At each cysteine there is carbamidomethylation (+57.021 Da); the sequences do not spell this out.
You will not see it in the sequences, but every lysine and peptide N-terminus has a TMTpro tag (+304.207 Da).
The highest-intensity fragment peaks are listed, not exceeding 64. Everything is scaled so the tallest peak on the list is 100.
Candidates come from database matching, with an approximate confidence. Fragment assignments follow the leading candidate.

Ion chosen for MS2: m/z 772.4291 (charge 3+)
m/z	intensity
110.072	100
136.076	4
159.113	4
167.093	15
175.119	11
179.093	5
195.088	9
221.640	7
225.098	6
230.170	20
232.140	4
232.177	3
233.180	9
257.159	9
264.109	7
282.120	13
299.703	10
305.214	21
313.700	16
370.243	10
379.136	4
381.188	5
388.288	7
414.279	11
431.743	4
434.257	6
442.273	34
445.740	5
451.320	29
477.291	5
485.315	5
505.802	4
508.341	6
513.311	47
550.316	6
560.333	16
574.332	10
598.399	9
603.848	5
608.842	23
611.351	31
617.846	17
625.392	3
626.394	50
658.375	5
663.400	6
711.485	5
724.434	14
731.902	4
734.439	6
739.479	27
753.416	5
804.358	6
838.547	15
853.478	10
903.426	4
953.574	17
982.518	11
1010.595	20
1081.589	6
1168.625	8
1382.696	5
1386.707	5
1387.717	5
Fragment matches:
451.320	y1+ +K
611.351	y2+ +C
724.434	y3+ +L
853.478	y4+ +E
982.518	y5+ +E
1081.589	y6+ +V
1168.625	y7+ +S
442.273	b1+ +H
221.640	b1++
513.311	b2+ +A
257.159	b2++
626.394	b3+ +I
313.700	b3++
739.479	b4+ +I
370.243	b4++
838.547	b5+ +V
953.574	b6+ +D
477.291	b6++
1010.595	b7+ +G
505.802	b7++
574.332	b8++ +H
617.846	b9++ +S
731.902	b11++ +VE
608.842	b9-H2O++
658.375	b10-H2O++
414.279	a1+
485.315	a2+
598.399	a3+
711.485	a4+
167.093	internal GH-CO
195.088	internal GH
225.098	internal HS
264.109	internal GHS-H2O
282.120	internal GHS
381.188	internal GHSV
110.072	Imm-H
305.214	whole tag
Top candidate: HAIIVDGHSVEELCK (0.99)
PTMs: only the fixed ones
Chemical formula: C89[13C]14H169N23[15N]4O30S
Precursor mass error: +2.3 ppm
Matched intensity: 78%
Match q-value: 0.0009
Source protein: Transketolase (TKT, P29401)
Organism: Homo sapiens
Measured neutral mass: 2314.265 Da
Stretches of unproven order: none

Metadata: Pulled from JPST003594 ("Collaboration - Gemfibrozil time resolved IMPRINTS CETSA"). Derived from Homo sapiens. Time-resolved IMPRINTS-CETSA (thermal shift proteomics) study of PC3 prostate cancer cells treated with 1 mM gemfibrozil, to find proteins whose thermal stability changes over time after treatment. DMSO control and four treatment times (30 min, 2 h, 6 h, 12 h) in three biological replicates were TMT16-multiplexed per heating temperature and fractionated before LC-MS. Sample conditions: strain: PC3; fraction: 8. Proteins were cut into peptides with trypsin. Mass spectrometer Q Exactive, fragmentation HCD.